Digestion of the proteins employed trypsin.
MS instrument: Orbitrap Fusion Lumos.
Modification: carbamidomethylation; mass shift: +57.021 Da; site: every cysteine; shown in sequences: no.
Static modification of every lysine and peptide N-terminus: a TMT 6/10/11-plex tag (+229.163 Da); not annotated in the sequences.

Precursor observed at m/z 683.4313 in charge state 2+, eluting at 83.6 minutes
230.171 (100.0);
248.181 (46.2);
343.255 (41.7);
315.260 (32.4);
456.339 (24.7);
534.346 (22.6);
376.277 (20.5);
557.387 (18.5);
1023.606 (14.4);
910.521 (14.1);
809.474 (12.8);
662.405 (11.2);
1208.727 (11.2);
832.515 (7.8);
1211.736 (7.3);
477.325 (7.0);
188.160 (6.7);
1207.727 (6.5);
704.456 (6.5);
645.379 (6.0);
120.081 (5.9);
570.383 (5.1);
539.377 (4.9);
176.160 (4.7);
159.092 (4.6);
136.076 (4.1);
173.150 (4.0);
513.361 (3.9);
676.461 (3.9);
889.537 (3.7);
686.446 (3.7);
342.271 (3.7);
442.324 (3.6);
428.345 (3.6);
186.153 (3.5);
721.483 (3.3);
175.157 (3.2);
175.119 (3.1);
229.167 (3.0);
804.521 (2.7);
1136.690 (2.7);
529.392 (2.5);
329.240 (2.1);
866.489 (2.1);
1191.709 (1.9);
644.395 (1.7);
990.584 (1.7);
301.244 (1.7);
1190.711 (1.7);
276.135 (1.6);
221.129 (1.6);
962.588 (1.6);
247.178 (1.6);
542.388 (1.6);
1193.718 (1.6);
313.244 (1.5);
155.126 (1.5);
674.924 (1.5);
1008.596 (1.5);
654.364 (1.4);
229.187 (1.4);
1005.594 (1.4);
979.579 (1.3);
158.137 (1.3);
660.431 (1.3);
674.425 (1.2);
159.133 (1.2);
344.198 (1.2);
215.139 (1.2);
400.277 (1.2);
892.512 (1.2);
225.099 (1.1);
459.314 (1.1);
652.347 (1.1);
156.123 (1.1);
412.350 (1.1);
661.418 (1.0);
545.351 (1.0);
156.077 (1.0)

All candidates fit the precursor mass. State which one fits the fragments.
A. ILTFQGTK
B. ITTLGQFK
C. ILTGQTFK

Option: A; peptide: ILTFQGTK.

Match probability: 99%
Fragment assignments: cleaved tag (230.171), b_1+ (343.255), a_1+ (315.260), b_2+ (456.339), y_3+ (534.346), y_1+ (376.277), b_3+ (557.387), y_7+ (1023.606), y_6+ (910.521), y_5+ (809.474), y_4+ (662.405), b_5+ (832.515), y_2+ (477.325), b_4+ (704.456), y_4-NH3+ (645.379), immonium F (120.081), b_3-H2O+ (539.377), a_4+ (676.461), b_6+ (889.537), b_4-H2O+ (686.446), a_2+ (428.345), a_5+ (804.521), a_3+ (529.392), y_4-H2O+ (644.395), b_7+ (990.584), internal FQ (276.135), a_7+ (962.588), p-NH3++ (674.924), y_7-H2O+ (1005.594), p-H2O++ (674.425), internal LT (215.139), y_6-H2O+ (892.512), y_2-H2O+ (459.314)